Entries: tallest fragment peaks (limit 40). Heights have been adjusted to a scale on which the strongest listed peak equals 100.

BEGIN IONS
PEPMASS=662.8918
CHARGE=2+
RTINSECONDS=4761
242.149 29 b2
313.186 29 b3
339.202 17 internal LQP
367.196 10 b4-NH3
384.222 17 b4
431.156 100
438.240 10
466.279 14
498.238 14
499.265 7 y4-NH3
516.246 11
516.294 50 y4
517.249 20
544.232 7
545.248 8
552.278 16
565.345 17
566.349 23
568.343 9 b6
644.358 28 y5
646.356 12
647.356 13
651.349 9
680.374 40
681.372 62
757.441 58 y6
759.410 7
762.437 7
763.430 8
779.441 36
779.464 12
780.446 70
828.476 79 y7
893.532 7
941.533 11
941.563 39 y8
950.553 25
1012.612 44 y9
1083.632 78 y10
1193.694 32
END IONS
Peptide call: IQAALALQPLMR
Match probability: 0.99
Calculated monoisotopic mass: 1323.7697 Da; Error: -0.5 ppm; Backbone bonds with an ion: 7 of 11; Protein match: Probable importin c550.11 (SPCC550.11, O59809); Location: 523-534; Taxon: Schizosaccharomyces pombe; Measured neutral mass: 1323.769 Da; Order not shown by the fragments: I1-Q2, P9-R12

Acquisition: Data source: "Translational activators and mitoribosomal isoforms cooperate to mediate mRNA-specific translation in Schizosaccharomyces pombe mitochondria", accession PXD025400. This one is from Schizosaccharomyces pombe 927. Sample details: material: mitochondria; extract: anti-cMyc immunoprecipitate. Digest: trypsin. Instrument = timsTOF Pro.